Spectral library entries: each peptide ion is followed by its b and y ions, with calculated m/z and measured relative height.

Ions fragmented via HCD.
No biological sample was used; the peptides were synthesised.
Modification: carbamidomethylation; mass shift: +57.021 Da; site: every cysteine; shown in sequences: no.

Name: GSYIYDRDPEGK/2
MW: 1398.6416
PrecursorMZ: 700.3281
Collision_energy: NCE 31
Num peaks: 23
145.06 2 b(2)
147.11 14 y(1)
204.13 62 y(2)
308.12 29 b(3)
333.18 6 y(3)
421.21 10 b(4)
430.23 100 y(4)
490.23 5 y(8)^2
545.26 3 y(5)
546.77 12 y(9)^2
627.28 2 b(11)^2
628.30 19 y(10)^2
671.82 5 y(11)^2
701.36 17 y(6)
816.38 20 y(7)
855.40 3 b(7)
970.43 97 b(8)
979.45 73 y(8)
1067.48 1 b(9)
1092.53 20 y(9)
1196.52 29 b(10)
1253.54 8 b(11)
1255.60 3 y(10)

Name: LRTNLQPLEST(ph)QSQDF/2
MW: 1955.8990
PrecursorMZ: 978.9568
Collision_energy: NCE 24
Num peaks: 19
270.19 3 b(2)
281.11 3 y(2)
409.17 6 y(3)
485.28 3 b(4)
496.20 8 y(4)
598.37 12 b(5)
624.26 3 y(5)
726.43 100 b(6)
774.87 3 b(13)^2
838.90 11 b(14)^2
892.31 6 y(7)
896.42 16 b(15)^2
936.56 13 b(8)
1021.35 5 y(8)
1065.61 28 b(9)
1152.64 7 b(10)
1231.49 39 y(10)
1359.55 3 y(11)
1461.71 5 b(12)

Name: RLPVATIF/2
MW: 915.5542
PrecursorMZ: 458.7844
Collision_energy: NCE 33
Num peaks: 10
166.09 52 y(1)
269.18 1 b(5)^2
270.19 6 b(2)
279.17 9 y(2)
319.70 3 b(6)^2
367.25 2 b(3)
466.31 24 b(4)
537.35 39 b(5)
638.40 100 b(6)
751.48 27 b(7)

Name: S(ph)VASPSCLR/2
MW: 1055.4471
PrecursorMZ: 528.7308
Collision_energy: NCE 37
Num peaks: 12
175.12 13 y(1)
267.07 13 b(2)
288.20 4 y(2)
316.66 29 y(5)^2
338.11 7 b(3)
360.18 4 y(6)^2
448.23 6 y(3)
535.27 16 y(4)
632.32 100 y(5)
719.35 89 y(6)
790.39 63 y(7)
889.46 2 y(8)

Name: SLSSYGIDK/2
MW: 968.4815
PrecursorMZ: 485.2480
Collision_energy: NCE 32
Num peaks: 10
147.11 6 y(1)
201.12 32 b(2)
262.14 24 y(2)
288.16 3 b(3)
375.22 6 y(3)
432.25 21 y(4)
595.31 18 y(5)
682.34 17 y(6)
769.37 100 y(7)
882.46 1 y(8)

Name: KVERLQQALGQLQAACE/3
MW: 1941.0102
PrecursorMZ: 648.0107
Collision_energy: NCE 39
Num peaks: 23
148.06 26 y(1)
228.17 1 b(2)
308.09 100 y(2)
357.21 1 b(3)
377.73 2 b(6)^2
379.13 5 y(3)
441.76 7 b(7)^2
450.17 2 y(4)
477.28 32 b(8)^2
513.31 6 b(4)
533.82 30 b(9)^2
562.33 21 b(10)^2
626.36 61 b(11)^2
682.90 14 b(12)^2
746.93 4 b(13)^2
754.46 11 b(6)
782.45 3 b(14)^2
882.52 9 b(7)
953.55 13 b(8)
1066.64 10 b(9)
1123.66 14 b(10)
1251.72 9 b(11)
1364.80 3 b(12)

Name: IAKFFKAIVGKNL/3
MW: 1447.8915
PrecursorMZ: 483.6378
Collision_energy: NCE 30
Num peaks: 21
132.10 12 y(1)
185.13 100 b(2)
246.14 25 y(2)
313.22 10 b(3)
368.23 13 b(6)^2
374.24 14 y(3)
403.75 19 b(7)^2
421.78 10 y(8)^2
431.26 74 y(4)
460.29 35 b(4)
530.33 99 y(5)
568.84 29 y(10)^2
607.36 22 b(5)
632.89 57 y(11)^2
643.41 30 y(6)
659.41 10 b(12)^2
668.41 95 y(12)^2
714.45 19 y(7)
735.46 19 b(6)
806.49 38 b(7)
989.61 8 y(9)

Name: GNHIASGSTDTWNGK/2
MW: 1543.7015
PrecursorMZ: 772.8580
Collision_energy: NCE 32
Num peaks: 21
147.11 7 y(1)
204.13 16 y(2)
309.13 100 b(3)
318.18 20 y(3)
422.21 27 b(4)
493.25 15 b(5)
504.26 11 y(4)
562.25 2 y(11)^2
580.28 4 b(6)
605.30 18 y(5)
687.33 10 y(13)^2
720.33 6 y(6)
744.35 3 y(14)^2
821.38 6 y(7)
940.41 4 b(10)
965.43 16 y(9)
1041.46 4 b(11)
1052.46 23 y(10)
1123.50 63 y(11)
1236.59 20 y(12)
1341.58 3 b(13)

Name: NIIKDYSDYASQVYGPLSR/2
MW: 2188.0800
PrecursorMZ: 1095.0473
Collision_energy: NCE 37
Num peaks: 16
175.12 23 y(1)
228.13 100 b(2)
262.15 7 y(2)
341.22 14 b(3)
472.29 16 y(4)
529.31 30 y(5)
584.34 8 b(5)
692.37 35 y(6)
791.44 12 y(7)
919.50 5 y(8)
1006.53 29 y(9)
1077.57 21 y(10)
1240.63 40 y(11)
1355.66 8 y(12)
1442.69 20 y(13)
1605.75 17 y(14)

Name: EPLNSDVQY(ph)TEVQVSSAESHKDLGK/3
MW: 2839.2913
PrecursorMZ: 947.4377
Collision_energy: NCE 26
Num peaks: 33
147.11 6 y(1)
204.13 9 y(2)
227.10 5 b(2)
317.22 26 y(3)
432.25 13 y(4)
454.23 10 b(4)
492.76 7 y(9)^2
536.28 12 y(10)^2
560.34 7 y(5)
579.79 55 y(11)^2
629.33 28 y(12)^2
693.35 46 y(13)^2
697.40 9 y(6)
742.89 24 y(14)^2
755.36 12 b(7)
784.43 14 y(7)
807.41 12 y(15)^2
857.93 50 y(16)^2
883.42 7 b(8)
913.47 13 y(8)
979.45 68 y(17)^2
1043.48 50 y(18)^2
1071.54 20 y(10)
1093.01 84 y(19)^2
1126.45 8 b(9)
1150.53 71 y(20)^2
1158.57 39 y(11)
1194.04 100 y(21)^2
1251.06 31 y(22)^2
1257.64 22 y(12)
1307.61 13 y(23)^2
1356.54 12 b(11)
1455.60 7 b(12)

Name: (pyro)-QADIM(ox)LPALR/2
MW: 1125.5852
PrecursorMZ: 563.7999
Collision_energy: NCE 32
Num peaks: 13
175.12 9 y(1)
183.08 2 b(2)
288.20 3 y(2)
298.10 6 b(3)
358.71 1 y(6)^2
359.24 4 y(3)
411.19 43 b(4)
415.25 3 y(7)^2
456.29 100 y(4)
558.22 29 b(5)
569.38 45 y(5)
716.41 37 y(6)
829.50 1 y(7)

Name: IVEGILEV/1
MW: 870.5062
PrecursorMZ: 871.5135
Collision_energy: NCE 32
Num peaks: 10
213.16 38 b(2)
247.13 6 y(2)
342.20 19 b(3)
360.21 11 y(3)
399.22 100 b(4)
473.30 2 y(4)
512.31 57 b(5)
625.39 11 b(6)
659.36 3 y(6)
754.43 6 b(7)

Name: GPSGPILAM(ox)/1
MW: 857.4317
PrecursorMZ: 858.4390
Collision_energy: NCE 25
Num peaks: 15
155.08 2 b(2)
166.05 2 y(1)
237.09 3 y(2)
242.11 2 b(3)
299.14 3 b(4)
350.17 10 y(3)
396.19 2 b(5)
463.26 3 y(4)
509.27 49 b(6)
560.31 28 y(5)
617.33 29 y(6)
622.36 100 b(7)
693.39 81 b(8)
704.36 8 y(7)
801.42 4 y(8)